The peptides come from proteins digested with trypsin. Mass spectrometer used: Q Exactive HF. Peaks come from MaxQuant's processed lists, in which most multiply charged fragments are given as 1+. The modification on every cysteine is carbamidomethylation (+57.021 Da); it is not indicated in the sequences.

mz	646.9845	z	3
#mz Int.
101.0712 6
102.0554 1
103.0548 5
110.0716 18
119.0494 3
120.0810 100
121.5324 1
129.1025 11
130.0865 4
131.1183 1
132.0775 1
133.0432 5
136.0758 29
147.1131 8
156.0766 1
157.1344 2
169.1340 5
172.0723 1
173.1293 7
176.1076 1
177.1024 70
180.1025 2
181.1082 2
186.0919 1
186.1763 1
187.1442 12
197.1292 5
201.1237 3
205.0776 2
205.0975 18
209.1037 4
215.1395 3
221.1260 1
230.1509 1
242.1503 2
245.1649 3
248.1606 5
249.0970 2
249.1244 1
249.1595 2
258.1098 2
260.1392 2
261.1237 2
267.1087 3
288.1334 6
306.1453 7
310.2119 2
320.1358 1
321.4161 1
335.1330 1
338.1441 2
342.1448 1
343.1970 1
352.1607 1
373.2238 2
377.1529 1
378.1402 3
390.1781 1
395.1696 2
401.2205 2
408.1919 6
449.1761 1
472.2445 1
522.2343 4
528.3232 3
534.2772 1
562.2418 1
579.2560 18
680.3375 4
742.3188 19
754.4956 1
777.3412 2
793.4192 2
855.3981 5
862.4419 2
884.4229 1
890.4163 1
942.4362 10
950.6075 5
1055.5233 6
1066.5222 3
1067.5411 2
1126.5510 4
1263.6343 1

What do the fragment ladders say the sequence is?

The uncharged mass of the precursor at m/z 646.9845 (3+) is 1937.932 Da.

The y-ion series, read from the C-terminus, with a start of 19.018 (water plus a proton):
y1 147.1131: +128.0953 = K
y2 248.1606: +101.0475 = T
y3 408.1919: +160.0313 = C(+57.02)
y4 522.2343: +114.0424 = N
y5 579.2560: +57.0217 = G
y6 742.3188: +163.0628 = Y
y7 855.3981: +113.0793 = L/I
y8 942.4362: +87.0381 = S
y9 1055.5233: +113.0871 = L/I
y10 1126.5510: +71.0277 = A
Delta mass, final y ion to intact peptide (MH+): 812.39 = residues not identified by this step

From a start of one proton (1.007), the b ions read from the N-terminal end:
b2 205.0975: +204.0902 = perhaps F + G (order unknown)
b3 306.1453: +101.0478 = T
b ion 884.4229: +578.2776 = residues not identified by this step

Across the two ladders, b 306.1453 to the complement of y 1126.5510: 507.25 = residues not identified by this step

These singly charged ions give only part of the sequence: (204.0902 Da)T(507.25 Da)ALSLYGNCTK. Read L as L or I.

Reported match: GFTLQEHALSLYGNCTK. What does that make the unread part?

Gap 204.0902 -> GF (204.090)
Gap 507.25 -> LQEH (507.244)
The peptide's calculated mass is 1937.931 Da.

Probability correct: 99%
Peak identities: 147.11 y(1); 248.16 y(2); 408.19 y(3); 522.23 y(4); 579.26 y(5); 742.32 y(6); 855.40 y(7); 942.44 y(8); 1055.52 y(9); 1126.55 y(10); 205.10 b(2); 306.15 b(3); 884.42 b(8); 129.10 y(1)-H2O; 130.09 y(1)-NH3; 230.15 y(2)-H2O; 390.18 y(3)-H2O; 288.13 b(3)-H2O; 401.22 b(4)-H2O; 177.10 a(2); 172.07 GN internal; 173.13 LS-CO internal; 181.11 HA-CO internal; 187.14 TL-CO internal; 197.13 TL-H2O internal; 201.12 LS internal; 209.10 HA internal; 215.14 TL internal; 242.15 LQ internal; 249.10 EH-H2O internal; 249.12 FT internal; 258.11 QE internal; 267.11 EH internal; 320.14 EHA-H2O internal; 335.13 YGN internal; 338.14 EHA internal; 343.20 TLQ internal; 395.17 QEH internal; 472.24 TLQE internal; 101.07 imm(Q); 102.06 imm(E); 110.07 imm(H); 120.08 imm(F); 133.04 imm(C(cam)); 136.08 imm(Y)